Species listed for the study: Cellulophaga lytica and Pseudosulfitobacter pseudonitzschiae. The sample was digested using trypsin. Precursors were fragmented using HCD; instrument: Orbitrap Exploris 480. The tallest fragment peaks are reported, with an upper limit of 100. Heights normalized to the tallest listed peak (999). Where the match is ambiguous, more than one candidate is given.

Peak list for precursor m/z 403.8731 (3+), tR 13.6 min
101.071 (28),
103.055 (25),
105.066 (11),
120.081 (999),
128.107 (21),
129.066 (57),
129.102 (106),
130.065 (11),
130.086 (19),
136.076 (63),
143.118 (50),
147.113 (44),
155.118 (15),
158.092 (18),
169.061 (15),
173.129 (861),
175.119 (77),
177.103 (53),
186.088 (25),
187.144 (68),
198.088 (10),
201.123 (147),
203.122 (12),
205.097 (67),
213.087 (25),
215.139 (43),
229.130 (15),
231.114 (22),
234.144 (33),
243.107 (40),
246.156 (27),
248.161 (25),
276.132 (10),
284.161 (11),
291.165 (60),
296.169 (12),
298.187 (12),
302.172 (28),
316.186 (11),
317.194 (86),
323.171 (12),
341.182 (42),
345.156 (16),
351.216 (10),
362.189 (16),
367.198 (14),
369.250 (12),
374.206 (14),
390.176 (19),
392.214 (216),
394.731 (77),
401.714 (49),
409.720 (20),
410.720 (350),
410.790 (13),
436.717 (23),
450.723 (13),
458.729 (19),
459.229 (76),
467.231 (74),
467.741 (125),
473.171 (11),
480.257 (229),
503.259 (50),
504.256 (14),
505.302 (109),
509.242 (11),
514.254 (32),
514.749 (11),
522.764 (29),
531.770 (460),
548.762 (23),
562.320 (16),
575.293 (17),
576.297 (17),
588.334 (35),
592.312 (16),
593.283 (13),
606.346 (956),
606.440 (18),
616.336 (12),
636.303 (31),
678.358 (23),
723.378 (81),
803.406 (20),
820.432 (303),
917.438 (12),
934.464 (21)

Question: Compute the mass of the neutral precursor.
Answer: 1208.597 Da, where the mass equals 3 times (m/z − 1.00728).

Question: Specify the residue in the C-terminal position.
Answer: Arginine, i.e. R.

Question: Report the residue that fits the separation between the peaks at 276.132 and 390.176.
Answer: Gap 114.044: asparagine (N), residue mass 114.043.

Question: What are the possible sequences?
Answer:
  FGANPDKYAAR	confident

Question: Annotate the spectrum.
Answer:
- internal GA-CO, 101.071
- F immonium, 120.081
- internal GA, 129.066
- Y immonium, 136.076
- y1-NH3, 158.092
- y1, 175.119
- a2, 177.103
- internal AN, 186.088
- b2, 205.097
- internal PD, 213.087
- y2-NH3, 229.130
- internal GAN, 243.107
- y2, 246.156
- b3, 276.132
- y5-NH3^2, 296.169
- y3, 317.194
- internal PDK, 341.182
- y6^2, 362.189
- b4, 390.176
- y7-H2O^2, 401.714
- y7^2, 410.720
- y8-NH3^2, 459.229
- y8^2, 467.741
- y4, 480.257
- y9^2, 503.259
- b10-H2O^2, 509.242
- y10-H2O^2, 522.764
- y10^2, 531.770
- y6, 723.378
- y7-NH3, 803.406
- y7, 820.432
Probably mixed in: SITITGSK, charge 2, m/z 403.74; its peaks: y1 147.113, b2 201.123, y2 234.144, y3 291.165, b3 302.172, y4 392.214, y6 606.346